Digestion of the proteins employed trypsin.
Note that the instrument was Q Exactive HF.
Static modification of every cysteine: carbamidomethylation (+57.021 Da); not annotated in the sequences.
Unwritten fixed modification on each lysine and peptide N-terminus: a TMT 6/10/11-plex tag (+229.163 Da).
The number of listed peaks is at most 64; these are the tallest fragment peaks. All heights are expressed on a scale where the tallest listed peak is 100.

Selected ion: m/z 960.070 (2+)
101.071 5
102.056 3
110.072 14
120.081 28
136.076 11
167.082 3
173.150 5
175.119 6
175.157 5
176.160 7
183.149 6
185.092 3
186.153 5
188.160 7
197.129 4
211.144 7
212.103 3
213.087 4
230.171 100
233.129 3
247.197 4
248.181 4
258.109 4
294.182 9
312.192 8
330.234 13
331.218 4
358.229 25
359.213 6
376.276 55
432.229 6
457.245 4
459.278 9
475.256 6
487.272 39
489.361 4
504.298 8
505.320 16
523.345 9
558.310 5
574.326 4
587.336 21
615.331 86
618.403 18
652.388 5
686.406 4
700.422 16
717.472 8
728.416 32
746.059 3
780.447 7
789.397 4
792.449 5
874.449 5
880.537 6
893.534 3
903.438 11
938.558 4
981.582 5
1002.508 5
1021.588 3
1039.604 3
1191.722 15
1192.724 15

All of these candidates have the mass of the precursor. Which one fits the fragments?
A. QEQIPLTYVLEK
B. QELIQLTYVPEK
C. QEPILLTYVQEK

QEQIPLTYVLEK, labeled A. b and y ions matched in the spectrum: 13 for A, 4 for B and 4 for C.

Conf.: firm, 99%
Fragment assignments:
ion	m/z
cleaved tag	230.171
b3	615.331
y1	376.276
b2	487.272
b4	728.416
b1	358.229
a3	587.336
y3	618.403
y2	505.320
a4	700.422
y8 iso1	1192.724
y8	1191.722
a1	330.234
imm. Y	136.076
a2	459.278
internal-PLT-18	294.182
internal-PLT	312.192
y4	717.472
internal-IP	211.144
internal-IP-28	183.149
internal-PLTY	475.256
y5	880.537
y6	981.582
imm. Q	101.071
internal-PLTYV	574.326
b6	938.558
internal-EQ	258.109
b7	1039.604
imm. E	102.056
b7-18	1021.588
Further peaks fit a co-eluting peptide: IEGGSSNVFSM[Oxidation]FEQTQIQEFK (3+, m/z 960.82): y2 523.345, y3 652.388, y4 780.447, b7 874.449, y5 893.534